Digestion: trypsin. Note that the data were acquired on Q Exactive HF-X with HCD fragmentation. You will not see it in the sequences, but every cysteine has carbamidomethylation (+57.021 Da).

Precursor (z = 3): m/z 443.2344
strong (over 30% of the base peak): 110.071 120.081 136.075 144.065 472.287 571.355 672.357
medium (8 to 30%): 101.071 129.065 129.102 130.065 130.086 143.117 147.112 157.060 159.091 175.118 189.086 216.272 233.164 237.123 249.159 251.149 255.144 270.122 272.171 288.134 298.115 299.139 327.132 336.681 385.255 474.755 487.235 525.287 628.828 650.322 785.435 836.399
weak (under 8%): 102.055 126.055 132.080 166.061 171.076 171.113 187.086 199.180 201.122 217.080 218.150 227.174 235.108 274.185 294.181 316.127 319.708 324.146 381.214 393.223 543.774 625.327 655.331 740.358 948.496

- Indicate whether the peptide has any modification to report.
  Negative.

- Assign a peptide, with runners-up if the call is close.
  AGILHWGNGQFK (99%)

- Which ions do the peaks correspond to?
  - 101.071: a2
- 110.071: imm. H
- 120.081: imm. F
- 129.065: b2
- 129.102: y1-18
- 130.086: y1-17
- 147.112: y1
- 159.091: imm. W
- 294.181: y2
- 487.235: y8^2
- 543.774: y9^2
- 628.828: y11^2
- 650.322: y6
- 836.399: y7

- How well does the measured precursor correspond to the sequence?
  The computed m/z is 443.2350; the error is therefore -1.5 ppm.

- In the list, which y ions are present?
  y1, y2, y6, y7, y8, y9 and y11.

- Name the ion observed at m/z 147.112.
  Peak at m/z 147.112, assigned y1: the last residue (K), charge 1+.

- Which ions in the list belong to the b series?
  b2.